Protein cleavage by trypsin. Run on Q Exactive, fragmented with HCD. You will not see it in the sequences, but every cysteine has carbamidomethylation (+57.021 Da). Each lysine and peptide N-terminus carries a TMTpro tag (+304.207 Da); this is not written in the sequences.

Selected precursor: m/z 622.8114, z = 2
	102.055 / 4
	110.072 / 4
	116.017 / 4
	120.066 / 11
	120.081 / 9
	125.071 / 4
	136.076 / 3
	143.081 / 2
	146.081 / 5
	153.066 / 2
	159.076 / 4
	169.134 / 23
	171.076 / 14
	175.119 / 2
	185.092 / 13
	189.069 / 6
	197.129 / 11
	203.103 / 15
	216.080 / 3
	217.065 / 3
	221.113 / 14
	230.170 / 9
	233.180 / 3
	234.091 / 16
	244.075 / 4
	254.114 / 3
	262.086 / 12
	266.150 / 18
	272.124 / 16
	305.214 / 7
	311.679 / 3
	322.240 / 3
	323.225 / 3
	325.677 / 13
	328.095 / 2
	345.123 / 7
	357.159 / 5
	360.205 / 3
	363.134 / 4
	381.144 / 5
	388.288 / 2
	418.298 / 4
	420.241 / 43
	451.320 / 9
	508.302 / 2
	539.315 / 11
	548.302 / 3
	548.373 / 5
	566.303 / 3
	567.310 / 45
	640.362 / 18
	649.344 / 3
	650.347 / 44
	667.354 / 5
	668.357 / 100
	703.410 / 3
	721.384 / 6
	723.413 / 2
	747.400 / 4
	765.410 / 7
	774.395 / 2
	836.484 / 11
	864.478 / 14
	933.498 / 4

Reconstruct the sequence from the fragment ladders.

The 2+ precursor ion, m/z 622.8114, has neutral mass 1243.608 Da.

Take water plus a proton (19.018) as the start and read the y series from the C-terminus:
y1 120.066: +101.048 = T
y2 221.113: +101.047 = T
y3 381.144: +160.031 = C(+57.02)
Gap from the last y ion to MH+: 863.47 = unidentified residues

b fragments, read from the N-terminus, starting with one proton (1.007):
b1 420.241: +419.234 = D with the terminal +304.21
b2 567.310: +147.069 = F
b3 668.357: +101.047 = T
b4 765.410: +97.053 = P
b5 864.478: +99.068 = V
Interval from the last b ion to the full peptide (MH+ less H2O): 362.13 = unidentified residues

Matched peptide: DFTPVCTT. Calculated mass: 1243.608 Da.

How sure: confident
Peaks accounted for: y1 at 120.066; y2 at 221.113; y3 at 381.144; b1 at 420.241; b2 at 567.310; b3 at 668.357; b4 at 765.410; b5 at 864.478; y1-H2O at 102.055; y2-H2O at 203.103; y3-H2O at 363.134; b3-H2O at 650.347; b4-H2O at 747.400; a2 at 539.315; a3 at 640.362; a5 at 836.484; internal-PV-CO at 169.134; internal-PV at 197.129; internal-CT-CO at 234.091; internal-CT-H2O at 244.075; internal-CT at 262.086; internal-PVC at 357.159; imm F at 120.081; whole tag at 305.214